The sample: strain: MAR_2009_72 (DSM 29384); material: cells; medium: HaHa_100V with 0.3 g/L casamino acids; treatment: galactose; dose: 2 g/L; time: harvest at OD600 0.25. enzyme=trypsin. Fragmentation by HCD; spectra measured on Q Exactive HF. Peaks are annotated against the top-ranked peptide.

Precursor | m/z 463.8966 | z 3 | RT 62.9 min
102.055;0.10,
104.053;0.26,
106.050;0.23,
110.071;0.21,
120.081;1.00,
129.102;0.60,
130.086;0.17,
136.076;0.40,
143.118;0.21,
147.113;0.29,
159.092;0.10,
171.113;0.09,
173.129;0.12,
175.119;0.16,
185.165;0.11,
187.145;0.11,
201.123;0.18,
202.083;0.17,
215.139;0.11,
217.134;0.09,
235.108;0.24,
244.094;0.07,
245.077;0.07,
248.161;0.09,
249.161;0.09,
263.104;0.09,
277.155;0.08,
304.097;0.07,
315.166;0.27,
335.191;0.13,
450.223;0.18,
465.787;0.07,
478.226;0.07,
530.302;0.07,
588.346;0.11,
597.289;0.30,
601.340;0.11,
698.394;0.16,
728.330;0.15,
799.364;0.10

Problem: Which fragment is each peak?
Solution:
y1	147.113
y2	248.161
y3	335.191
y4	450.223
y5	597.289
y6	728.330
y7	799.364
b2	202.083
b3	315.166
b4	478.226
y1-H2O	129.102
y1-NH3	130.086
y3-H2O^2+	159.092
int FD-CO	235.108
int LY-CO	249.161
int FD	263.104
int LY	277.155
immonium M	104.053
immonium F	120.081
immonium Y	136.076

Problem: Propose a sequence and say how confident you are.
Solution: SNLYIAMFDSTK 99%

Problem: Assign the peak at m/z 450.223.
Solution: That's y4 at m/z 450.223, in other words the last 4 residues (DSTK), charge 1+.

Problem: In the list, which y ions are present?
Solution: y1, y2, y3, y4, y5, y6 and y7.

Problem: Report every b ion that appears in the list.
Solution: b2, b3 and b4.

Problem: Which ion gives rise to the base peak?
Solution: The m/z 120.081 peak is immonium F, meaning the immonium ion of phenylalanine.